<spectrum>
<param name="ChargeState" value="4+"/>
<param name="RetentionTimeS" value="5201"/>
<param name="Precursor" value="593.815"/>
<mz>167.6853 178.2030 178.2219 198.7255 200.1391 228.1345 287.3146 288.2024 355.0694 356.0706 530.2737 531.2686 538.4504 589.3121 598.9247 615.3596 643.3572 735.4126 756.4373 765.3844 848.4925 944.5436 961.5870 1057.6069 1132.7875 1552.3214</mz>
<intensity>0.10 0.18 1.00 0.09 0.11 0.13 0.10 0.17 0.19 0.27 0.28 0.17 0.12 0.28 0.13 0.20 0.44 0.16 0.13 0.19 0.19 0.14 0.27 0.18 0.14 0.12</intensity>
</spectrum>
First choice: REPFLLSGGDDGALK(+114.04)IWDLR
Probability correct: 90%
Competing matches: none close
Monoisotopic mass: 2371.2284 Da
Cleavages seen: 8 of 19
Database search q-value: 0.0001
Species: Homo sapiens
Precursor neutral mass: 2371.231 Da
Interpreted peaks:
288.2024,y2
530.2737,b4
589.3121,y4
615.3596,a5
643.3572,b5
756.4373,b6
765.3844,y13²⁺
944.5436,y6
1057.6069,y7

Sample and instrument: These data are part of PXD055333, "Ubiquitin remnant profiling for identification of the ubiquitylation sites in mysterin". The sample was sourced from Homo sapiens. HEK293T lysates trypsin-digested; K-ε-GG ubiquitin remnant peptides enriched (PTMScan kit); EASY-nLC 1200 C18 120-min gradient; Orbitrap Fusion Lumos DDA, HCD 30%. Sample details: strain: HEK293T; material: cells; genotype: mysterin RING finger and RZ finger mutant (H4014N/H4509A) overexpression; extract: K-ε-GG ubiquitin remnant peptide enrichment. Protein cleavage by trypsin. Instrument: Orbitrap Fusion Lumos; fragmentation: HCD.